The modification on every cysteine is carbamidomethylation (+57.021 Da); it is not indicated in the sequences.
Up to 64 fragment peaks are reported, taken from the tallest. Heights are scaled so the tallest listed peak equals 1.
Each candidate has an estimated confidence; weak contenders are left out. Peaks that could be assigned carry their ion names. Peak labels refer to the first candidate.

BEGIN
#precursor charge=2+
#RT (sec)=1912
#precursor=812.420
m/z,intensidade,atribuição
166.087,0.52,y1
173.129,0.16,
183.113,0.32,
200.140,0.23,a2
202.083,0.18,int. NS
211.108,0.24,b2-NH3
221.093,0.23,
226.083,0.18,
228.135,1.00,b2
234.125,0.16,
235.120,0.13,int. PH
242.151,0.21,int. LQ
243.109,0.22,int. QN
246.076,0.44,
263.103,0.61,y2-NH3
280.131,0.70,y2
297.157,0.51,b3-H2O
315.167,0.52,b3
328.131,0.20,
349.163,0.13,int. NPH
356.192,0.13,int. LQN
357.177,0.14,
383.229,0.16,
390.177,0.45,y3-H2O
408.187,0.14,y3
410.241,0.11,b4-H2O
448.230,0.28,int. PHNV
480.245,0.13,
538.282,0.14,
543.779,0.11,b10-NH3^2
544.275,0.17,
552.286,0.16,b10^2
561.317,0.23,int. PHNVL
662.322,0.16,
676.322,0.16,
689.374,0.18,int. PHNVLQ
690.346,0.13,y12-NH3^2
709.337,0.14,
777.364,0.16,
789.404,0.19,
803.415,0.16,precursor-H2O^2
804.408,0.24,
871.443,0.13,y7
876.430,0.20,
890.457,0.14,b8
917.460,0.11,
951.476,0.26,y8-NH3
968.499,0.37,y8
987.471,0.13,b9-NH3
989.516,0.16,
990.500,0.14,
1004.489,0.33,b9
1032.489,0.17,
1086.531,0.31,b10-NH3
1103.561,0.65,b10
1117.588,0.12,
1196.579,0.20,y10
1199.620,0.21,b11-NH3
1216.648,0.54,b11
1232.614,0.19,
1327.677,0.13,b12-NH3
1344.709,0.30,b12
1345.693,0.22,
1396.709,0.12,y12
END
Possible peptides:
- LNSLNNPHNVLQNF - 0.99
PTMs: none
Theoretical neutral mass: 1622.8165 Da
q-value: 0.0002
Neutral mass: 1622.825 Da

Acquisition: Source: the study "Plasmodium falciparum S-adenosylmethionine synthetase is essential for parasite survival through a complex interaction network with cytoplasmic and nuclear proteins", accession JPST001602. Sample conditions: organism: Plasmodium falciparum; strain: NF54; extract: streptavidin pull-down of biotinylated proteins; method: nanoLC-MS/MS Orbitrap Exploris 480 DDA positive mode. Digestion: trypsin. Note that fragmentation was by HCD.